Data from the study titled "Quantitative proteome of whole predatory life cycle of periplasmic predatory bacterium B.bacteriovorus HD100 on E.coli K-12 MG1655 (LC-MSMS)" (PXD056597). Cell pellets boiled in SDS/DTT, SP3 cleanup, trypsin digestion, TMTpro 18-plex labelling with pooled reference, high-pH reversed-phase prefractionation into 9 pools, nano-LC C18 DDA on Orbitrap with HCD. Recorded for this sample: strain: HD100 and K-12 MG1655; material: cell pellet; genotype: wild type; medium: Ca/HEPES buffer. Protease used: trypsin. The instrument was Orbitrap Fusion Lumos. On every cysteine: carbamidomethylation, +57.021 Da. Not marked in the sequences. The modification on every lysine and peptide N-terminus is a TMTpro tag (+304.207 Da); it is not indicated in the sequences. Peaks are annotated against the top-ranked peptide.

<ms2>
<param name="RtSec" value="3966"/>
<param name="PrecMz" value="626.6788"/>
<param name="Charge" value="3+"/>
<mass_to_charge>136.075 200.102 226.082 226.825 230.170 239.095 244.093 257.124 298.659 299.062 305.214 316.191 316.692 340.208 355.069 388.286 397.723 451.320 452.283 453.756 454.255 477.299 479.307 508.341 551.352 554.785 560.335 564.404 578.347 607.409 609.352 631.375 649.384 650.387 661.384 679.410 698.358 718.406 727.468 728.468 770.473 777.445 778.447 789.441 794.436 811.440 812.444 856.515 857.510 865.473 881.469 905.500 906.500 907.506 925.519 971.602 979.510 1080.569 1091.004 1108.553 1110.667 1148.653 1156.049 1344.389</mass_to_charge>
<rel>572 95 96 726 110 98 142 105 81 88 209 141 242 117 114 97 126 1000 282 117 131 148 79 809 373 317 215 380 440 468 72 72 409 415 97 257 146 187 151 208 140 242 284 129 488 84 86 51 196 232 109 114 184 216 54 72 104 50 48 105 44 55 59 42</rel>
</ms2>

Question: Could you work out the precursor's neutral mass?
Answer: Multiplying (m/z − 1.00728) by 3 gives a neutral mass of 1877.015 Da.

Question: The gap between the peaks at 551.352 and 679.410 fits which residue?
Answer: The gap is 128.058, which matches glutamine (Q), residue mass 128.059.

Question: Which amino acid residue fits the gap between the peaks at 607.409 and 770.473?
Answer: The separation is 163.064, consistent with tyrosine (Y) at residue mass 163.063.

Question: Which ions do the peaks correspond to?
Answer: 451.320 (y1+), 508.341 (y2+), 607.409 (y3+), 770.473 (y4+), 452.283 (b1+), 551.352 (b2+), 679.410 (b3+), 794.436 (b4+), 865.473 (b5+), 979.510 (b6+), 1108.553 (b7+), 1080.569 (a7+), 136.075 (imm Y), 305.214 (whole tag)

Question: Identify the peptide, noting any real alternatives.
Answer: FVQDANEYVGK
Conf.: secure, 99%
Apparently also in the isolation window: TATAQQLEYLK (3+, m/z 625.37): 477.299 (b2+), 564.404 (y2+), 578.347 (b3+), 649.384 (b4+), 727.468 (y3+), 777.445 (b5+), 856.515 (y4+), 905.500 (b6+)